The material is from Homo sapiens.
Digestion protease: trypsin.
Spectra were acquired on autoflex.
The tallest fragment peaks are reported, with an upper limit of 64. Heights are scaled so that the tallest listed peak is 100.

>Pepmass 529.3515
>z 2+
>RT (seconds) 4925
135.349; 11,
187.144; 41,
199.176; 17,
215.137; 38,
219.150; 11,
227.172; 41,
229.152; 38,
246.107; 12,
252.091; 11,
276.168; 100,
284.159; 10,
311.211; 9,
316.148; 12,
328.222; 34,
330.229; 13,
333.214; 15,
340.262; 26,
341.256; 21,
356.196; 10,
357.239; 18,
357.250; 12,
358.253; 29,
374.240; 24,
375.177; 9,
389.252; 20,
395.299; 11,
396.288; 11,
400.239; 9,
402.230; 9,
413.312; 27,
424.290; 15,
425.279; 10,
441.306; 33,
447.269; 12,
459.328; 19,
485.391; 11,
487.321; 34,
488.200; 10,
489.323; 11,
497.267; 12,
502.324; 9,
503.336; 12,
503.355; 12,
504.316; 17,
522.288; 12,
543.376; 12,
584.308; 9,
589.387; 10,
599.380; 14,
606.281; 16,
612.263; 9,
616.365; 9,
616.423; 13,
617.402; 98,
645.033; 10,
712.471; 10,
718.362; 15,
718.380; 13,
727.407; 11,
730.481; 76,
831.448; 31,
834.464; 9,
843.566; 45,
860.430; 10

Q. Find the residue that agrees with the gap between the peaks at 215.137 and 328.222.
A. The gap is 113.085, which matches leucine or isoleucine (L/I), residue mass 113.084.

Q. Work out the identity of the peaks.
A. 617.402 = y_5, 730.481 = y_6, 843.566 = y_7, 187.144 = a_2, 215.137 = b_2, 229.152 = y_2, 328.222 = b_3, 441.306 = b_4, 413.312 = a_4, 374.240 = ILF internal, 389.252 = LFK internal, 357.239 = y_6-17^2, 504.316 = y_4, 357.250 = y_3

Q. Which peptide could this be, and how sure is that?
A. TLLILFKPL (very strong)

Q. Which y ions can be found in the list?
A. y2, y3, y4, y5, y6 and y7.

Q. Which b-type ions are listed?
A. b2, b3 and b4.